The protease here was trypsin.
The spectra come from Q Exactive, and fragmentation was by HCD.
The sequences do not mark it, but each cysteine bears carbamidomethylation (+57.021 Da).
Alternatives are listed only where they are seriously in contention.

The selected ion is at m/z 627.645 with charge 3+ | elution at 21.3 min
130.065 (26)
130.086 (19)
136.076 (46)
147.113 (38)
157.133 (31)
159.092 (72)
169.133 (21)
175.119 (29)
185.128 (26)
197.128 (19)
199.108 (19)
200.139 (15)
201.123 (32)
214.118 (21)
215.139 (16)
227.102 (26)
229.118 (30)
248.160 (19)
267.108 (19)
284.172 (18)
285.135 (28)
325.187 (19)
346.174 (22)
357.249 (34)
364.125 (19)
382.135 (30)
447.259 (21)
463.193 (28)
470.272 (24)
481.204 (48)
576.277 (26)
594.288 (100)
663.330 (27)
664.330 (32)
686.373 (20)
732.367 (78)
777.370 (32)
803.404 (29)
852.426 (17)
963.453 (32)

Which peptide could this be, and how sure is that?
RAEIFDAPEYIEYHK (secure, 99%)

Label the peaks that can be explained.
147.113 [y1] | 284.172 [y2] | 576.277 [y4] | 852.426 [y6] | 470.272 [b4] | 732.367 [b6] | 803.404 [b7] | 130.086 [y1-NH3] | 963.453 [y7-H2O] | 136.076 [imm(Y)]

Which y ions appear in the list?
y1, y2, y4 and y6.

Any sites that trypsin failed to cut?
The sequence shows 1: after R1.

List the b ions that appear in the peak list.
b4, b6 and b7.

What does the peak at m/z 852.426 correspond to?
m/z 852.426 is identified as y6, representing the last 6 residues (YIEYHK), charge 1+.